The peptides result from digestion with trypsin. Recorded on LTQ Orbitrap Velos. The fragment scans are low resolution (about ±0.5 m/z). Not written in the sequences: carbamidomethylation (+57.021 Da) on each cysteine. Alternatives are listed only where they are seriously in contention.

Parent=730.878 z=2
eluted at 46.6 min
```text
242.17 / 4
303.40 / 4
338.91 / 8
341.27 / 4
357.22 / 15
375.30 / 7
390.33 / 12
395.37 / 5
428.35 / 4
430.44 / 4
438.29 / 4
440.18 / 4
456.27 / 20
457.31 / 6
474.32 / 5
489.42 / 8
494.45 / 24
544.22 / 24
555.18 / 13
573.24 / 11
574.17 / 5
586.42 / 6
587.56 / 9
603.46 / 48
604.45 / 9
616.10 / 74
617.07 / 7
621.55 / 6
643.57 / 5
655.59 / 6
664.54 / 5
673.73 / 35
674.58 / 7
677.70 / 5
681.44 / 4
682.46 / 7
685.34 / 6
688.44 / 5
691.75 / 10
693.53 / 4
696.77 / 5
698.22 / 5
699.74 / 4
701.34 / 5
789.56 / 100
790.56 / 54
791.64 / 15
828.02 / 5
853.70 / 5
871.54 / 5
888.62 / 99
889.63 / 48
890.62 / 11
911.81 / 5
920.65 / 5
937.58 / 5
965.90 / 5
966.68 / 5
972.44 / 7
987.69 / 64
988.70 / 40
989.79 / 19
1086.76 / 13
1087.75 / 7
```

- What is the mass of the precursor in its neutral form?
  M = (m/z − 1.00728) × 2 = 1459.741 Da.

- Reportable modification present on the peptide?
  None to report.

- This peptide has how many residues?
  13 residues.

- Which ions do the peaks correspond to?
  303.40 [y2]; 357.22 [b4-H2O]; 375.30 [b4]; 390.33 [y3]; 395.37 [y6 2+]; 456.27 [b5-H2O]; 457.31 [b5-H2O 13C]; 474.32 [b5]; 489.42 [y4]; 494.45 [y8 2+]; 544.22 [y9 2+]; 573.24 [b6]; 574.17 [b6 13C]; 586.42 [y5-NH3]; 587.56 [y10 2+]; 603.46 [y5]; 604.45 [y5 13C]; 616.10 [y11 2+]; 673.73 [y12 2+]; 789.56 [y6]; 790.56 [y6 13C]; 871.54 [y7-NH3]; 888.62 [y7]; 889.63 [y7 13C]; 972.44 [b9]; 987.69 [y8]; 988.70 [y8 13C]; 1086.76 [y9]; 1087.75 [y9 13C]

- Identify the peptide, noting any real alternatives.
  DDGSVVVWNVSKR
How sure: 99%

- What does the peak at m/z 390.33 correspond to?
  The signal at m/z 390.33 is annotated y3: the last 3 residues (SKR), charge 1+.

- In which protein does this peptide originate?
  Cilia- and flagella-associated protein 52 (TBC1D24L, A0A8V1AQ96), residues 133 to 145.